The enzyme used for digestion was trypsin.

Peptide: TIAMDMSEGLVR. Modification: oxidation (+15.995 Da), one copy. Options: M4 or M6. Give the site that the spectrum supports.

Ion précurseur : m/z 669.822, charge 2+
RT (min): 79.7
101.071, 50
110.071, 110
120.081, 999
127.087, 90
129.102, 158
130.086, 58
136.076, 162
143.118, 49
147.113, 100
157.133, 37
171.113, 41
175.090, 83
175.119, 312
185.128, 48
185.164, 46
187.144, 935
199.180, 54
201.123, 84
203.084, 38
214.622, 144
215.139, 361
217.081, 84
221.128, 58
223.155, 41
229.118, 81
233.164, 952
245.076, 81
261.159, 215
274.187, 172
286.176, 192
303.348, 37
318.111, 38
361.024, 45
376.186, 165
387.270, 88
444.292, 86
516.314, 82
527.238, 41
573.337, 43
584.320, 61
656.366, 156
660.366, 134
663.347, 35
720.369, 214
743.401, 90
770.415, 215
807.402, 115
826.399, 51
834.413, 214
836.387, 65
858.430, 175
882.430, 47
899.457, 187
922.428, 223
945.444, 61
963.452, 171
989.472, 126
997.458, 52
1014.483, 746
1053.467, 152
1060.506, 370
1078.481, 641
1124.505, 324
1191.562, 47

The site of modification is M6; the peptide is TIAMDM[+15.9949]SEGLVR. The site that agrees with y7 at 807.402 and y8 at 922.428 is M6 and not M4.

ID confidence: almost certain, 99%
Labelled peaks: 175.12 is y1, 274.19 is y2, 387.27 is y3, 444.29 is y4, 573.34 is y5, 660.37 is y6, 807.40 is y7, 922.43 is y8, 1053.47 is y9, 527.24 is y9++, 1124.51 is y10, 215.14 is b2, 286.18 is b3, 743.40 is y7-CH4SO, 858.43 is y8-CH4SO, 989.47 is y9-CH4SO, 1060.51 is y10-CH4SO, 187.14 is a2, 318.11 is internal AMD